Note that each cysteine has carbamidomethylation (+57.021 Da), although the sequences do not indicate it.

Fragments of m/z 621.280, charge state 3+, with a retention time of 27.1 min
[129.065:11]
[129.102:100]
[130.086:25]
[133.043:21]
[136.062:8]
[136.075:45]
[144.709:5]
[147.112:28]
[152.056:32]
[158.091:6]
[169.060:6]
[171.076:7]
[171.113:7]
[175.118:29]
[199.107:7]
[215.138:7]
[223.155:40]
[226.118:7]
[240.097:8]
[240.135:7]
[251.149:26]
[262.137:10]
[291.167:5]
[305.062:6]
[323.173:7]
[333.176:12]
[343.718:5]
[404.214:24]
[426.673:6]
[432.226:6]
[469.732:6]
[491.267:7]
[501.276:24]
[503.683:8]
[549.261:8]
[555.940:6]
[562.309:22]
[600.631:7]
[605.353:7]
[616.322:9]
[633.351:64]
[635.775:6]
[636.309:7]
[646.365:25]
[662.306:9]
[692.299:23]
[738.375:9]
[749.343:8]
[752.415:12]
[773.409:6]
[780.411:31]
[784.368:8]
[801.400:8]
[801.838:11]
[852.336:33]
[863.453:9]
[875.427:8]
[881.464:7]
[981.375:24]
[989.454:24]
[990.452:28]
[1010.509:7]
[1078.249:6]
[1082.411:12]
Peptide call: [+43.0058]-RYKAAFTECCQAADK, 0.99
Elemental formula: C77H120N24O26S2
Intensity explained: 54%
Backbone bonds with an ion: 11 of 14
Protein match: Albumin (ALB, P02768)
Neutral mass: 1860.818 Da
Fragment assignments:
  129.102 y1-H2O
  130.086 y1-NH3
  133.043 Imm-C(cam)
  136.075 Imm-Y
  147.112 y1
  262.137 y2
  333.176 y3
  404.214 y4
  426.673 y7(2+)
  432.226 b7-H2O(2+)
  491.267 b3
  562.309 b4
  605.353 a5
  616.322 b5-NH3
  633.351 b5
  692.299 y6
  752.415 a6
  780.411 b6
  852.336 y7
  863.453 b7-H2O
  881.464 b7
  981.375 y8
  1010.509 b8
  1082.411 y9

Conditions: Derived from Homo sapiens. Conditions of this sample: material: saphenous vein tissue; clinical group: normal saphenous vein; extract: 0.5 M NaCl extract. enzyme=trypsin. Fragmentation was done with HCD.